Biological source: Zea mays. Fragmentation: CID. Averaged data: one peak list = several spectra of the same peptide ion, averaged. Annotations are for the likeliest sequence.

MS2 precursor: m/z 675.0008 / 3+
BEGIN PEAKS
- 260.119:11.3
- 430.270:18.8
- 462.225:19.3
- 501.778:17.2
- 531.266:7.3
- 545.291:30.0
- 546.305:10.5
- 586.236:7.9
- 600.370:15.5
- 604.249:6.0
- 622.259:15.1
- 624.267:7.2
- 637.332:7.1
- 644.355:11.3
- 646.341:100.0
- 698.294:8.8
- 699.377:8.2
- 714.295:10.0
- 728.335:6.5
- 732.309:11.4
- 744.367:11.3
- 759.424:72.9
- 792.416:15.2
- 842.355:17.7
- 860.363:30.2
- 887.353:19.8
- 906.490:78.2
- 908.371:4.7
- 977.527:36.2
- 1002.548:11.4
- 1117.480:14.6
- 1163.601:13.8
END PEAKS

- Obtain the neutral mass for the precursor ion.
  2021.981 Da, calculated as (m/z − 1.00728) × 3.

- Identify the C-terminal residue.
  R, that is, arginine.

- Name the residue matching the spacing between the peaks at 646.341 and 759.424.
  Gap: 113.083 | Match: leucine or isoleucine (L/I) | Residue mass: 113.084

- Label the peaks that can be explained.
  260.12 [b3], 430.27 [y4], 545.29 [y5], 586.24 [b7-18], 604.25 [b7], 637.33 [y11-18^2], 646.34 [y6], 714.30 [b8-18], 732.31 [b8], 759.42 [y7], 842.36 [b9-18], 860.36 [b9], 906.49 [y8], 977.53 [y9], 1117.48 [b11], 1163.60 [y10]

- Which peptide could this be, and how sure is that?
    SATADGTQQWAFLTDALAR (prob. 99%)

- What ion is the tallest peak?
  At m/z 646.341: y6, corresponding to the last 6 residues (TDALAR), charge 1+.

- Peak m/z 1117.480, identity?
  The m/z 1117.480 peak is b11, meaning the first 11 residues (SATADGTQQWA), charge 1+.

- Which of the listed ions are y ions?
  y4, y5, y6, y7, y8, y9 and y10.